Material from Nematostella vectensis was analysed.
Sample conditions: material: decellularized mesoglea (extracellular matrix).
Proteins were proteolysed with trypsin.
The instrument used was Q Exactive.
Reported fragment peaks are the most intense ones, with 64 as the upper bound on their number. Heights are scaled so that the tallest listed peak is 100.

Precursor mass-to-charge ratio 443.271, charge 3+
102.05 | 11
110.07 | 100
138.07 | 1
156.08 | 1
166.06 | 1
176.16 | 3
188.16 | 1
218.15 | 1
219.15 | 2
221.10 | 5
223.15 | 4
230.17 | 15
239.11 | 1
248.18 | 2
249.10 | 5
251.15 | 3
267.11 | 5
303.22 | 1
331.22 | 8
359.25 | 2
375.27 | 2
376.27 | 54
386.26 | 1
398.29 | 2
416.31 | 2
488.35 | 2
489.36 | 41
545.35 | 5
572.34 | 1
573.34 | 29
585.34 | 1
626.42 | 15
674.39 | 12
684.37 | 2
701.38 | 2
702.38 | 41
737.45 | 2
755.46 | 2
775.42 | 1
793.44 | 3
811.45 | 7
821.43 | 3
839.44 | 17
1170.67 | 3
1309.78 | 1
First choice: (tmt)-TLEEHIK(tmt)
Conf.: 99%
Mods: a TMT 6/10/11-plex tag on the N-terminus and a TMT 6/10/11-plex tag on K7 | Chemical formula: C54[13C]8H104N12[15N]2O17 | Theoretical neutral mass: 1326.7913 Da | Explained intensity: 92% | Backbone bonds with an ion: 5 of 6 | Neutral mass: 1326.791 Da | Stretches of unproven order: L2-E3
Interpreted peaks:
E immonium	102.05
H immonium	110.07
int HI-CO	223.15
whole tag	230.17
int EH-CO	239.11
int EH-H2O	249.10
int HI	251.15
int EH	267.11
a1	303.22
b1	331.22
y1-NH3	359.25
y1	376.27
a2	416.31
y2	489.36
a3	545.35
b3	573.34
y3	626.42
a4	674.39
b4-H2O	684.37
b4	702.38
y4-H2O	737.45
y4	755.46
a5	811.45
b5-H2O	821.43
b5	839.44